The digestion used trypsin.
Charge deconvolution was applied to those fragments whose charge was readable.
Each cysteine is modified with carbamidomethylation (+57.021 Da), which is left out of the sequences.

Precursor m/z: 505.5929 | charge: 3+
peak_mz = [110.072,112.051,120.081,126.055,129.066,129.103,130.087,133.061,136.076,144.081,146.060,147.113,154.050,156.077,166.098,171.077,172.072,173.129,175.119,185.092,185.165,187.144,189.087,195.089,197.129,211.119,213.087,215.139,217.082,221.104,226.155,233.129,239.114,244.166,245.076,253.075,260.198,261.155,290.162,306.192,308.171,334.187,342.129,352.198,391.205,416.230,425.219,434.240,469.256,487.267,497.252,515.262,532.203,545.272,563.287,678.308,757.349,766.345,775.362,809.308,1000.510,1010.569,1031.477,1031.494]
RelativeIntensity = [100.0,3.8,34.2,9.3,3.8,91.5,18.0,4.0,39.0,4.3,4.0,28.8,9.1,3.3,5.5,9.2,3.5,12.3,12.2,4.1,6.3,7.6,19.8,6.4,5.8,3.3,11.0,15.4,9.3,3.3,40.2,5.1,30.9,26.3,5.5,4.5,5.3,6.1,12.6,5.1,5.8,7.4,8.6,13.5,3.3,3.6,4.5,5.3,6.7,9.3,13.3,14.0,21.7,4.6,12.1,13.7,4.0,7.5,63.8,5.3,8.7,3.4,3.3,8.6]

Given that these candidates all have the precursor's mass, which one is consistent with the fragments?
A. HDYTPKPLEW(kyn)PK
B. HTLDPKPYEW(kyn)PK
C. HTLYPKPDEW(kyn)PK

Choice C, HTLYPKPDEW(kyn)PK.

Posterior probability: 0.90
Matched peaks: 110.07 is imm. H | 129.10 is y1-H2O+ | 130.09 is y1-NH3+ | 136.08 is imm. Y | 147.11 is y1+ | 185.09 is int PD-CO | 187.14 is int TL-CO | 197.13 is int TL-H2O | 211.12 is a2+ | 213.09 is int PD | 215.14 is int TL | 217.08 is int DE-CO | 221.10 is b2-H2O+ | 226.16 is y2-H2O+ | 239.11 is b2+ | 244.17 is y2+ | 245.08 is int DE | 334.19 is b3-H2O+ | 342.13 is int PDE | 352.20 is b3+ | 416.23 is y3-H2O+ | 434.24 is y3+ | 487.27 is a4+ | 497.25 is b4-H2O+ | 515.26 is b4+ | 532.20 is int PDEW(kyn) | 545.27 is y4-H2O+ | 563.29 is y4+ | 678.31 is y5+ | 757.35 is y6-H2O+ | 775.36 is y6+ | 1000.51 is y8+